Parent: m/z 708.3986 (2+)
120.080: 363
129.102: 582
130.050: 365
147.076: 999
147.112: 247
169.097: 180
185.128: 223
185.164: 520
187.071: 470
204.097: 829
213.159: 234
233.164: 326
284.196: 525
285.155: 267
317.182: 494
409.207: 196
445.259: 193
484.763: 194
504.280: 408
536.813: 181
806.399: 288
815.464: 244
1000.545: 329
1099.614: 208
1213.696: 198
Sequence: LFKDPTIGQVLGQ, 0.99
Modifications: none
Precursor mass error: +0.4 ppm
Matched intensity: 67%
Bonds covered: 6 of 12
Order not fixed by the main ion series: L1-D4, P5-I7, G8-Q9
Labelled peaks:
ion	m/z
y1	147.076
y2	204.097
y3	317.182
b4	504.280
b7	815.464
b9	1000.545
b10	1099.614
y1-NH3	130.050
y2-NH3	187.071
a2	233.164
VL-CO internal	185.164
VL internal	213.159
GQV internal	285.155
F immonium	120.080

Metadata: Peptides were generated by digestion with trypsin. Acquisition instrument: Orbitrap Astral.